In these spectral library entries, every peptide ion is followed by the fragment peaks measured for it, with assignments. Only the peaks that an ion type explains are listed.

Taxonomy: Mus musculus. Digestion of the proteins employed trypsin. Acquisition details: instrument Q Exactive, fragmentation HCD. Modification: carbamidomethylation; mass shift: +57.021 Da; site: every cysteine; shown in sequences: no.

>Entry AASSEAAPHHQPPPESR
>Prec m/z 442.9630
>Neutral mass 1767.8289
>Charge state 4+
Product m/z | I | Ion
143.081 | 231 | b2
147.076 | 159 | int SS-CO
157.060 | 83 | int SS-H2O
175.071 | 132 | int SS
175.118 | 133 | y1
207.123 | 73 | int PH-CO
217.081 | 98 | int SE
235.118 | 229 | int PH
262.150 | 378 | y2
266.124 | 139 | int HQ
341.679 | 98 | y6++
372.177 | 79 | int PHH
474.238 | 86 | y8++
488.247 | 331 | y4
500.233 | 144 | int PHHQ
585.297 | 327 | y5
591.293 | 173 | y10++
662.330 | 139 | y12++
682.350 | 999 | y6
810.407 | 129 | y7
947.467 | 139 | y8
Probability: 99%

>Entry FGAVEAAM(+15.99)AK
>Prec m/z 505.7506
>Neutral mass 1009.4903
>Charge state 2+
Product m/z | I | Ion
72.081 | 366 | imm. V
84.044 | 681 | imm. E-H2O
84.081 | 305 | imm. K-NH3
120.080 | 999 | imm. F
129.102 | 340 | y1-H2O
130.086 | 123 | y1-NH3
147.112 | 159 | y1
177.102 | 138 | a2
205.096 | 755 | b2
218.149 | 144 | y2
276.133 | 465 | b3
572.303 | 319 | y6-CH4SO
636.299 | 268 | y6
Probability: 99%

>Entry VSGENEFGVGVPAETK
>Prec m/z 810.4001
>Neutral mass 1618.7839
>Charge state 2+
Product m/z | I | Ion
129.102 | 51 | y1-H2O
147.112 | 48 | y1
159.112 | 33 | a2
169.096 | 98 | b2-H2O
187.070 | 44 | int GE
187.107 | 46 | b2
226.081 | 39 | int EN-H2O
226.117 | 48 | b3-H2O
244.092 | 99 | int EN
248.160 | 159 | y2
274.103 | 56 | int SGE
298.139 | 101 | int PAE
301.113 | 47 | int GEN
355.159 | 32 | b4-H2O
359.193 | 51 | y3-H2O
377.201 | 57 | y3
388.145 | 42 | int SGEN
391.159 | 36 | int NEF
399.187 | 92 | int PAET
448.239 | 49 | y4
470.188 | 55 | b5-NH3
527.282 | 68 | y5-H2O
545.292 | 999 | y5
599.230 | 44 | b6-NH3
616.253 | 42 | b6
644.362 | 35 | y6
701.381 | 320 | y7
800.448 | 80 | y8
857.471 | 270 | y9
1004.541 | 190 | y10
1133.577 | 37 | y11
1247.629 | 54 | y12
Probability: 99%

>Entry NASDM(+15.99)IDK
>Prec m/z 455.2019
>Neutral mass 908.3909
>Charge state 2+
Product m/z | I | Ion
84.081 | 825 | imm. K-NH3
86.097 | 736 | imm. L/I
87.055 | 384 | a1
88.039 | 706 | imm. D
129.102 | 641 | y1-H2O
130.086 | 236 | y1-NH3
147.112 | 344 | y1
158.092 | 999 | a2
186.086 | 280 | b2
262.139 | 387 | y2
375.223 | 171 | y3
522.258 | 143 | y4
573.287 | 106 | y5-CH4SO
637.284 | 154 | y5
660.319 | 307 | y6-CH4SO
724.316 | 319 | y6
Probability: 99%

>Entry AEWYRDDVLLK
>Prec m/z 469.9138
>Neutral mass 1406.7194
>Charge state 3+
Product m/z | I | Ion
102.055 | 575 | imm. E
129.102 | 525 | y1-H2O
130.086 | 547 | y1-NH3
136.075 | 128 | imm. Y
147.112 | 704 | y1
159.091 | 551 | imm. W
173.092 | 999 | a2
201.086 | 290 | b2
242.185 | 79 | y2-H2O
260.196 | 362 | y2
373.281 | 75 | y3
472.349 | 84 | y4
511.287 | 168 | y8++
550.224 | 87 | b4
604.326 | 309 | y9++
668.847 | 92 | y10++
Probability: 99%